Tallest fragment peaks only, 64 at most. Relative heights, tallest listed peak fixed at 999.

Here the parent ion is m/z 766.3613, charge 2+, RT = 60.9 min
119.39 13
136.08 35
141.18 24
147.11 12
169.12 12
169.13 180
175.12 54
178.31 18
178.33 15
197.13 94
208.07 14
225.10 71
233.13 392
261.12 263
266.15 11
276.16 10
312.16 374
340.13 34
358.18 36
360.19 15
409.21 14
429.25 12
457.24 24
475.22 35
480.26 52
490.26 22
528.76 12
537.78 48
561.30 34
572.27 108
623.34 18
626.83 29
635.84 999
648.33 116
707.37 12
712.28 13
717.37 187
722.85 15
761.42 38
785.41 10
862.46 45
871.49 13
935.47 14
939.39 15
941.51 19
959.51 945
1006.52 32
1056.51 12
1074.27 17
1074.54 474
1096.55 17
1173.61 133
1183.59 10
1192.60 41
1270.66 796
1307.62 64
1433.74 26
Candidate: SHDWADINFAVEK [90%]
Elemental formula: C69H98N18O22
Species: Rhodotorula toruloides
Identified fragments: {"y1": 147.11, "b2": 225.10, "y2": 276.16, "b3": 340.13, "y6": 707.37, "b6": 712.28, "y12^2+": 722.85, "y8": 935.47, "b8": 939.39, "y9": 1006.52, "y10": 1192.60, "y11": 1307.62}

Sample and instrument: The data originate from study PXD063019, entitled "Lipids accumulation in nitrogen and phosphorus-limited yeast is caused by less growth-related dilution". The study's record names Yarrowia lipolytica and Rhodotorula toruloides. The enzyme used for digestion was trypsin. The experiment used HCD for fragmentation.